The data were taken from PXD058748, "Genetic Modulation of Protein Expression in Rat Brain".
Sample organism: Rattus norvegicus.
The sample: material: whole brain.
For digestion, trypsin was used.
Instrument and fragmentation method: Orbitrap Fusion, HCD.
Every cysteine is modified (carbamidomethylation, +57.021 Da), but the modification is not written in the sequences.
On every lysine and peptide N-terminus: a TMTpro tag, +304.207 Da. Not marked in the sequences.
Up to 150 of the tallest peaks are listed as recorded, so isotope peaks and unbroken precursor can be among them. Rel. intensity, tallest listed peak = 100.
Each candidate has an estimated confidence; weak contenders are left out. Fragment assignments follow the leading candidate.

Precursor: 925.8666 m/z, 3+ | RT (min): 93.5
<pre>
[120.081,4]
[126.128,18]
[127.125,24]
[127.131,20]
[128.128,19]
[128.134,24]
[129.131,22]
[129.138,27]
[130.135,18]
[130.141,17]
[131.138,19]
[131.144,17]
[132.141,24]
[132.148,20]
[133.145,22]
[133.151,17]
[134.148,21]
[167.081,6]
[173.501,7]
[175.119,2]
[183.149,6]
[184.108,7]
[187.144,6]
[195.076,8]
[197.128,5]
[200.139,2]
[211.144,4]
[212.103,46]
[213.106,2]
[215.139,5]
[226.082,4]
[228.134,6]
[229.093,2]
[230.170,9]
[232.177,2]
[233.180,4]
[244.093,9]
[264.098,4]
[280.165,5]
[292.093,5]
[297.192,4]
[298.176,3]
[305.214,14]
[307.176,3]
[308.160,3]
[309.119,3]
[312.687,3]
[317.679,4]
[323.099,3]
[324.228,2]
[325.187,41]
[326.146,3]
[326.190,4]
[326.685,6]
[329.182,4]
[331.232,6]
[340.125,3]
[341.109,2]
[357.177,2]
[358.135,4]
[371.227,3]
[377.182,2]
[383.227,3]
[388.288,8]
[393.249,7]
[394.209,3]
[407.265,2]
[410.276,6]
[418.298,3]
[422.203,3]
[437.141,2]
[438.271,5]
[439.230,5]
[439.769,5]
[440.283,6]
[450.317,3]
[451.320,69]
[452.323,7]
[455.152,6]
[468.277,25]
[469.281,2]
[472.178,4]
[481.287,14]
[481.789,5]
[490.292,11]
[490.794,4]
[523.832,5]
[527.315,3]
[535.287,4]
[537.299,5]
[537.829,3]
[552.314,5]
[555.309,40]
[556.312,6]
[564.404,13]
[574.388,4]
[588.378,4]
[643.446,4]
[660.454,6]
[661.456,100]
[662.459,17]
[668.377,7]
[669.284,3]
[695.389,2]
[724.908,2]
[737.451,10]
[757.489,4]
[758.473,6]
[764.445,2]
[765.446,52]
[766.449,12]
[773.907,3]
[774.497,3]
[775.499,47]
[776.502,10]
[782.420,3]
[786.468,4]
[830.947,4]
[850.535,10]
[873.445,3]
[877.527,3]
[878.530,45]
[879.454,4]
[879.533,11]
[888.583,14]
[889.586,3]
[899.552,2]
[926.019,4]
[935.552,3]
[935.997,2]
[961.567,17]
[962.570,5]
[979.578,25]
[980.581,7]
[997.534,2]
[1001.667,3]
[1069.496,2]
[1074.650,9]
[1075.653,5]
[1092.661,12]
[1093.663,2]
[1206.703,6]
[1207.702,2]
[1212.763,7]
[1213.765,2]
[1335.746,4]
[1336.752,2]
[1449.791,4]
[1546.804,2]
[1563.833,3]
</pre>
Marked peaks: 451.320 y1; 564.404 y2; 661.456 y3; 331.232 y3++; 775.499 y4; 888.583 y5; 1001.667 y6; 1212.763 y8; 468.277 b1; 555.309 b2; 765.446 b4; 878.530 b5; 979.578 b6; 1092.661 b7; 1206.703 b8; 1335.746 b9; 1449.791 b10; 1563.833 b11; 643.446 y3-H2O; 757.489 y4-H2O; 758.473 y4-NH3; 537.299 b2-H2O; 961.567 b6-H2O; 1074.650 b7-H2O; 1546.804 b11-NH3; 440.283 a1; 527.315 a2; 737.451 a4; 850.535 a5; 183.149 int. PL-CO; 184.108 int. NP-CO; 187.144 int. IT-CO; 197.128 int. IT-H2O; 200.139 int. IN-CO; 211.144 int. PL; 212.103 int. NP; 215.139 int. IT; 226.082 int. NE-H2O; 228.134 int. IN; 229.093 int. NN; 244.093 int. NE; 280.165 int. SPL-H2O; 298.176 int. SPL; 324.228 int. PLI; 325.187 int. PNL; 326.146 int. NNP; 329.182 int. TIN; 340.125 int. NEN-H2O; 357.177 int. INE; 358.135 int. NEN; 438.271 int. PNLI; 439.230 int. NPNL; 472.178 int. NENN; 552.314 int. PNLIN; 305.214 tag ion; 126.128 tag reporter; 127.125 tag reporter; 127.131 tag reporter; 128.128 tag reporter; 128.134 tag reporter; 129.131 tag reporter; 129.138 tag reporter; 130.135 tag reporter; 130.141 tag reporter; 131.138 tag reporter; 131.144 tag reporter; 132.141 tag reporter; 132.148 tag reporter; 133.145 tag reporter; 133.151 tag reporter; 134.148 tag reporter; 213.106 int. NP isotope; 326.190 int. PNL isotope; 452.323 y1 isotope; 469.281 b1 isotope; 556.312 b2 isotope; 662.459 y3 isotope; 766.449 b4 isotope; 776.502 y4 isotope; 879.533 b5 isotope; 889.586 y5 isotope; 962.570 b6-H2O isotope; 980.581 b6 isotope; 1075.653 b7-H2O isotope; 1093.663 b7 isotope; 1207.702 b8 isotope; 1213.765 y8 isotope; 1336.752 b9 isotope
Match: YSPLITINENNPNLINPIK
Assignment confidence: almost certain, 99%
Calculated mass: 2774.5828 Da; Error: -1.7 ppm; Observed mass: 2774.578 Da